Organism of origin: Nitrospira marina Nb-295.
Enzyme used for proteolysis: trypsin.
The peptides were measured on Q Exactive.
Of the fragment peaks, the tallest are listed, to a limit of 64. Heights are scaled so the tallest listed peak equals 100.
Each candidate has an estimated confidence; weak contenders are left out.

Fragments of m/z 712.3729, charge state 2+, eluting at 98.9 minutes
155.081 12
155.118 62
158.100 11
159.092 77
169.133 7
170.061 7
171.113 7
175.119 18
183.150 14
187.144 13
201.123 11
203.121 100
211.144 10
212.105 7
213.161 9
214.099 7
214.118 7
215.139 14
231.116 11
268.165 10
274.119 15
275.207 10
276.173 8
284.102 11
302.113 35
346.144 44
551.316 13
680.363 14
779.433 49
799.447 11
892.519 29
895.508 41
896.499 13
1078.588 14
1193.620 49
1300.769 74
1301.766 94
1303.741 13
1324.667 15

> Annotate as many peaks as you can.
159.092  imm. W
203.121  a2+
213.161  internal LV
231.116  b2+
274.119  internal DW-CO
275.207  y2+
276.173  internal FK
302.113  internal DW
346.144  b3+
551.316  y4+
680.363  y5+
779.433  y6+
892.519  y7+
1078.588  y8+
1193.620  y9+
1324.667  y10+

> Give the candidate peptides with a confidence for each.
VMDWLVEEFKK
Estimated confidence: very strong
Other contenders: none found

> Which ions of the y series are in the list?
y2, y4, y5, y6, y7, y8, y9 and y10.

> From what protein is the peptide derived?
Chaperone protein DnaK (dnaK, D8PE01, Nitrospira defluvii), residues 231 to 241.

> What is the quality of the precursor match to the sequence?
Compared with the calculated m/z (712.3681), the error amounts to +6.7 ppm.

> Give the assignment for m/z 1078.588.
The peak at m/z 1078.588 comes from y8+, that is, the last 8 residues (WLVEEFKK), charge 1+.